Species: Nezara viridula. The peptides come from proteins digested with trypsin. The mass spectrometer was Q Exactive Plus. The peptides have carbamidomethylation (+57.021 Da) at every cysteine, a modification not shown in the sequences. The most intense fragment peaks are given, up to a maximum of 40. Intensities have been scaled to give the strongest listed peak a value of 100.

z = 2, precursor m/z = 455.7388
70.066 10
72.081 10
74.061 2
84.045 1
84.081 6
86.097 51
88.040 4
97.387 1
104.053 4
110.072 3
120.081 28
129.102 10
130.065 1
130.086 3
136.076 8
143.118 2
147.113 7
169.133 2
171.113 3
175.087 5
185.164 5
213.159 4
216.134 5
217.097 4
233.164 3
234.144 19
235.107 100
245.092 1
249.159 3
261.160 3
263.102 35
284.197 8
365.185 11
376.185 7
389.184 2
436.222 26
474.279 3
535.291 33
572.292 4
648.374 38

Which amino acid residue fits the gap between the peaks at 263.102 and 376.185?
The match is leucine or isoleucine (L/I): gap 113.083, residue mass 113.084.

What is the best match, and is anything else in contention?
* DFLVAMSK	very high

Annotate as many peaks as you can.
m/z 72.081: imm V
m/z 84.081: imm K-NH3
m/z 86.097: imm L/I
m/z 88.040: a1
m/z 104.053: imm M
m/z 120.081: imm F
m/z 129.102: y1-H2O
m/z 130.086: y1-NH3
m/z 143.118: internal VA-CO
m/z 147.113: y1
m/z 171.113: internal VA
m/z 185.164: internal LV-CO
m/z 213.159: internal LV
m/z 216.134: y2-H2O
m/z 233.164: internal FL-CO
m/z 234.144: y2
m/z 235.107: a2
m/z 245.092: b2-H2O
m/z 261.160: internal FL
m/z 263.102: b2
m/z 284.197: internal LVA
m/z 365.185: y3
m/z 376.185: b3
m/z 389.184: internal VAMS
m/z 436.222: y4
m/z 535.291: y5
m/z 648.374: y6

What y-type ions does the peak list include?
y1, y2, y3, y4, y5 and y6.